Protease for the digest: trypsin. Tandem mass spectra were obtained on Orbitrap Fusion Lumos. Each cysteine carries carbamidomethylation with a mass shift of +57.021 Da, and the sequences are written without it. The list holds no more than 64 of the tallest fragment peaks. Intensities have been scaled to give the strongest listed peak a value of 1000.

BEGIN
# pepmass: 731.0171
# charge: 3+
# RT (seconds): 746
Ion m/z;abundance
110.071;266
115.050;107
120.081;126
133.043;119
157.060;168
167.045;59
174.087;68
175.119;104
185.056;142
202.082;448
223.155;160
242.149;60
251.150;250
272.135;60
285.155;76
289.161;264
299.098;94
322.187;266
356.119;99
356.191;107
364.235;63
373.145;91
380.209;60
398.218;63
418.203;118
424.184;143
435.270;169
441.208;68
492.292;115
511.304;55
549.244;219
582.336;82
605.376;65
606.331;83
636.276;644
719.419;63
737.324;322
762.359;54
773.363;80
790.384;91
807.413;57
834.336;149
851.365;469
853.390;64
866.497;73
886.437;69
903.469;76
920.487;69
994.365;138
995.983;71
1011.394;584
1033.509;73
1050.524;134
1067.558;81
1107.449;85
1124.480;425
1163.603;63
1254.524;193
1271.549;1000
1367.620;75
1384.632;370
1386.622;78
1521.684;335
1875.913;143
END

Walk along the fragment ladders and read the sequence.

Precursor at m/z 731.0171 and 3+, hence neutral mass 2190.029 Da.

y series | from C-terminus | start H2O + H+ (19.018):
y1 175.119: +156.101 = R
y2 289.161: +114.042 = N
y3 418.203: +129.042 = E
y4 549.244: +131.041 = M
y5 636.276: +87.032 = S
y6 737.324: +101.048 = T
y7 851.365: +114.041 = N
y8 1011.394: +160.029 = C(+57.02)
y9 1124.480: +113.086 = L/I
y10 1271.549: +147.069 = F
y11 1384.632: +113.083 = L/I
y12 1521.684: +137.052 = H
y(n) 1875.913: +354.229 = residues left unassigned
Subtract the last y ion from the whole peptide (MH+): 315.12 = a gap that may be E + W (this step gives no order)

b series (read from the N-terminus; start 1.007, a proton):
b2 202.082: +201.075 = a gap that may be N + S (this step gives no order)
b4 373.145: +171.063 = a gap that may be G + N (this step gives no order)
b(n) 807.413: +434.268 = residues left unassigned
b(n) 920.487: +113.074 = L/I
b(n) 1067.558: +147.071 = F

Across the two ladders, b 202.082 to the complement of y 1875.913: 114.05 = N
Across the two ladders, b 373.145 to the complement of y 1875.913: 57.01 = G
Across the two ladders, b 373.145 to the complement of y 1521.684: 297.22 = residues left unassigned

Sequence with mass gaps: {201.075}NG{297.22}HLFLCNTSMENR. L is written for L/I.

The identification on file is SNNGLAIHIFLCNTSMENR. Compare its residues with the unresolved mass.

201.075 = SN (calculated 201.075)
297.22 = LAI (calculated 297.205)
Its calculated mass is 2190.031 Da, and the precursor gives 2190.029.

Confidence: almost certain, 99%
Peak annotations: H immonium 110.07 | F immonium 120.08 | C(cam) immonium 133.04 | a2 174.09 | y1 175.12 | b2-NH3 185.06 | b2 202.08 | int. IH-CO 223.16 | int. GLA 242.15 | int. IH 251.15 | y2-NH3 272.14 | int. NGL 285.16 | y2 289.16 | b3-NH3 299.10 | int. AIH 322.19 | b4-NH3 356.12 | int. NGLA 356.19 | int. IHI 364.24 | b4 373.15 | int. HIF 398.22 | y3 418.20 | int. LAIH 435.27 | int. IHIF 511.30 | y4 549.24 | y5 636.28 | y6 737.32 | b8-NH3 790.38 | b8 807.41 | y7-NH3 834.34 | y7 851.37 | b9-NH3 903.47 | b9 920.49 | y8-NH3 994.37 | y8 1011.39 | b10 1067.56 | y9-NH3 1107.45 | y9 1124.48 | y10-NH3 1254.52 | y10 1271.55 | y11 1384.63 | y12 1521.68 | y16 1875.91